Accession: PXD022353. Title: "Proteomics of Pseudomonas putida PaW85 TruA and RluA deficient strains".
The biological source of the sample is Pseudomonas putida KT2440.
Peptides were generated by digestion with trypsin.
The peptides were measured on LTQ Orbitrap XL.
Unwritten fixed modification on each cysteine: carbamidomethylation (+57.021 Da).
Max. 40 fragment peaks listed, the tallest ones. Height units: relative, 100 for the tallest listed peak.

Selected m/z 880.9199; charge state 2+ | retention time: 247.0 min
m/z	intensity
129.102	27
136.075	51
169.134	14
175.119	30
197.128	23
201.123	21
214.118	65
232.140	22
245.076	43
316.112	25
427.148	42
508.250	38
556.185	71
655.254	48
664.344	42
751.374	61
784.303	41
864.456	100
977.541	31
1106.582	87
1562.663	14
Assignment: [-17.0265]-QEADEVEILSGVFEGR - 0.99
Chemical formula: C76H117N19O29 | Calculated mass: 1759.8265 Da | Precursor mass error: -0.7 ppm | Matched intensity: 79% | Bond coverage: 10 of 15 | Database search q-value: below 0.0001 | Source protein: Chorismate synthase (aroC, Q88LU7) | Organism: Pseudomonas putida
Peak annotations: 175.12 (y1+) | 201.12 (internal-LS) | 232.14 (y2+) | 245.08 (internal-DE) | 316.11 (internal-EAD) | 427.15 (b4+) | 508.25 (y4+) | 556.19 (b5+) | 655.25 (b6+) | 664.34 (y6+) | 751.37 (y7+) | 784.30 (b7+) | 864.46 (y8+) | 977.54 (y9+) | 1106.58 (y10+)